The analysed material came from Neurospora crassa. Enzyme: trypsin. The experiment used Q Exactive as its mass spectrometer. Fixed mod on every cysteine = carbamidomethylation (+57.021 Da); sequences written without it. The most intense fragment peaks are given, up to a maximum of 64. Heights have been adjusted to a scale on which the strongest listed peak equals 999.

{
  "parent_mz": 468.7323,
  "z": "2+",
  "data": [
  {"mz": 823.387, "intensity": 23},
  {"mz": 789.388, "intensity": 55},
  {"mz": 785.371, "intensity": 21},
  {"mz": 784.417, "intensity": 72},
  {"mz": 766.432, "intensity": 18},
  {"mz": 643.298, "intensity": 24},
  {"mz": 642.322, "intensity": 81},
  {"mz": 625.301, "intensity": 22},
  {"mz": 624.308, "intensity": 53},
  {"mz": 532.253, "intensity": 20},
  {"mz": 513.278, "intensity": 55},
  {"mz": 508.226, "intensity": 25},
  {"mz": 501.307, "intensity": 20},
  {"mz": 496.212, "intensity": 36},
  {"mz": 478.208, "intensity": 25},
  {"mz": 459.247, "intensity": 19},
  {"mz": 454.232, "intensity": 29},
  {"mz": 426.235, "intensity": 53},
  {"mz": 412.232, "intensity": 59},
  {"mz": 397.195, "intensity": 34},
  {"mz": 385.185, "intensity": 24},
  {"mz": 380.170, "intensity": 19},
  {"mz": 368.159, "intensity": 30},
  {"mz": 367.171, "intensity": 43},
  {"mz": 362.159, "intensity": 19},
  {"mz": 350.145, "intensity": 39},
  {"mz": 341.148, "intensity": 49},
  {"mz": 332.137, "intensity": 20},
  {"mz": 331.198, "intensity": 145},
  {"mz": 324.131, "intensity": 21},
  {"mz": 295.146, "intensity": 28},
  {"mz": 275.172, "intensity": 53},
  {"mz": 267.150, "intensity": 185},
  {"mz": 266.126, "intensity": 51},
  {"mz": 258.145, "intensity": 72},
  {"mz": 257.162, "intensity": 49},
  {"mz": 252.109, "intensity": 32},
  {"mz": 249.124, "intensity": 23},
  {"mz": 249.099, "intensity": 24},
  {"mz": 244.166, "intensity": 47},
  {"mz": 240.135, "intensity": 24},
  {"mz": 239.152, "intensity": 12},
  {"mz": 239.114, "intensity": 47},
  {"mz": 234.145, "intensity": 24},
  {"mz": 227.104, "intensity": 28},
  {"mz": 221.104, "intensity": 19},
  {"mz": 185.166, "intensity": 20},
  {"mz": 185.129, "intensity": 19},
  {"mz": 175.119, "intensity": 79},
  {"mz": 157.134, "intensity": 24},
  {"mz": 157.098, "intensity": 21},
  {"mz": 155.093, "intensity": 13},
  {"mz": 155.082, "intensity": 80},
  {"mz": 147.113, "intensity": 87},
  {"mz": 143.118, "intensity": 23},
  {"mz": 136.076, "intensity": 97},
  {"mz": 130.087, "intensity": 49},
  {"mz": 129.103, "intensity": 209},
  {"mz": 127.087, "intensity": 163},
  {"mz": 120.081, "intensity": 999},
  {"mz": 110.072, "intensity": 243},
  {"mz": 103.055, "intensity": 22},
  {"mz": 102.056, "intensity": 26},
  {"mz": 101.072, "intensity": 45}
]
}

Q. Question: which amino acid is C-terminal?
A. K, lysine.

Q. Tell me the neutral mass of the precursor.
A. (m/z − 1.00728) × 2 = 935.450 Da.

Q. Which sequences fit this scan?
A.
1. FFETHQK: 99%

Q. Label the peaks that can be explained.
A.
| m/z | ion |
|---|---|
| 120.081 | imm F |
| 110.072 | imm H |
| 129.103 | y1-H2O |
| 267.150 | a2 |
| 147.113 | y1 |
| 642.322 | y5 |
| 258.145 | y2-NH3 |
| 412.232 | y3 |
| 789.388 | y6 |
| 513.278 | y4 |
| 275.172 | y2 |
| 624.308 | y5-H2O |
| 266.126 | int(HQ) |
| 257.162 | y2-H2O |
| 130.087 | y1-NH3 |
| 239.114 | int(TH) |
| 101.072 | imm Q |
| 367.171 | int(THQ) |
| 350.145 | int(ETH-H2O) |
| 368.159 | int(ETH) |
| 295.146 | b2 |
| 102.056 | imm E |
| 625.301 | y5-NH3 |
| 221.104 | int(TH-H2O) |

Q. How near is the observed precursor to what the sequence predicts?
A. Expected m/z 468.7323; deviation -0.1 ppm.

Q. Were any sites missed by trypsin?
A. Count: 0.

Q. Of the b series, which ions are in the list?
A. b2.